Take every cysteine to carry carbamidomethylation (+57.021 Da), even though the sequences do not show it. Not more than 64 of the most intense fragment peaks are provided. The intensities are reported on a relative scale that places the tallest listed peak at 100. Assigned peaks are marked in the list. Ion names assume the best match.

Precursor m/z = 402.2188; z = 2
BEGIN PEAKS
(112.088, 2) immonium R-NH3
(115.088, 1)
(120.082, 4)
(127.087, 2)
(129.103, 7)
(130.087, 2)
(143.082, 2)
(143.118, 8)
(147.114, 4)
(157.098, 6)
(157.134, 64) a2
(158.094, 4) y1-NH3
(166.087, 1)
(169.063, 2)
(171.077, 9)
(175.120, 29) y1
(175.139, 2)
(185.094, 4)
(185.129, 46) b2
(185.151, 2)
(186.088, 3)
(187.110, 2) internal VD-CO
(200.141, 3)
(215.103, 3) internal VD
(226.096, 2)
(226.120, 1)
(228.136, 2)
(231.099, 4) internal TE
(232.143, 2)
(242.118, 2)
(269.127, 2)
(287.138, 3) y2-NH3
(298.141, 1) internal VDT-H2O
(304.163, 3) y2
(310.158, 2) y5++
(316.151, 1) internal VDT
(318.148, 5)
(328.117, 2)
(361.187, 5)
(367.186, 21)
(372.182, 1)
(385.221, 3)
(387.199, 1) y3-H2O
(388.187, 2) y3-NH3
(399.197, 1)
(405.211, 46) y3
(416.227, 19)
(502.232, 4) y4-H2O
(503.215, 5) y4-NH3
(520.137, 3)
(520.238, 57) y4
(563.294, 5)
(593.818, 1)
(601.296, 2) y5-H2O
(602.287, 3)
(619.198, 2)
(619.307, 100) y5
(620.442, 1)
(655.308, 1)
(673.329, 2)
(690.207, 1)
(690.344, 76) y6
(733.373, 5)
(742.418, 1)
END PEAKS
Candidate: LAVDTER
Confidence: 0.99
Modified residues: none
Elemental formula: C33H58N10O13
Theoretical neutral mass: 802.4185 Da
Error: +5.7 ppm
Protein match: Titin (TTN, A0ABM5EUM0)
Residues: 17321-17327
Taxon: Pogona vitticeps

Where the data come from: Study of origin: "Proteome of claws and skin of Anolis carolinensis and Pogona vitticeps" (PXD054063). Organisms in this study: Anolis carolinensis and Pogona vitticeps. Recorded for this sample: material: back skin. The digest was prepared with trypsin. MS2 spectra: HCD, acquired on Orbitrap Exploris 480.